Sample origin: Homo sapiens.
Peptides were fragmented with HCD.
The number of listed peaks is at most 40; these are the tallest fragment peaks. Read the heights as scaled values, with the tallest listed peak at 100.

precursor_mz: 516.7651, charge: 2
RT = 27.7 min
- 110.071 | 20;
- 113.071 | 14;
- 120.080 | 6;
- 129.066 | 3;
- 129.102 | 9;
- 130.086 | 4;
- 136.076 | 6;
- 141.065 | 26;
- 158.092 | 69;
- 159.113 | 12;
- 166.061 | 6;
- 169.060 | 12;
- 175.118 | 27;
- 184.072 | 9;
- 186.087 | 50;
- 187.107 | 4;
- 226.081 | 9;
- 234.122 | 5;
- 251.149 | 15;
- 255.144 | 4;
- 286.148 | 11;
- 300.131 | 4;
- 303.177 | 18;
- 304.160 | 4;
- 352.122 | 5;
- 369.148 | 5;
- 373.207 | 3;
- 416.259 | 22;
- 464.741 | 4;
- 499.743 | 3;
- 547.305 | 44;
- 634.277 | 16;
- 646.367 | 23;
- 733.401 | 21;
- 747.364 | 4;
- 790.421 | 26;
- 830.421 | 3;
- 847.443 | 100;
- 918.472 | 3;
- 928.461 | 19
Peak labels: 175.118 is y1 +R | 303.177 is y2 +Q | 416.259 is y3 +I | 547.305 is y4 +M | 646.367 is y5 +V | 733.401 is y6 +S | 790.421 is y7 +G | 847.443 is y8 +G | 918.472 is y9 +A | 186.087 is b2 +NA | 300.131 is b4 +GG | 286.148 is y2-NH3 | 830.421 is y8-NH3 | 169.060 is b2-NH3 | 226.081 is b3-NH3 | 369.148 is b5-H2O | 158.092 is a2 | 129.066 is internal-AG | 159.113 is internal-SV-CO | 187.107 is internal-SV
Best hit: NAGGSVMIQR, firm, 99%
Mods: none; Elemental formula: C41H73N15O14S; Calculated monoisotopic mass: 1031.5182 Da; Precursor error: -2.5 ppm; Explained intensity: 72%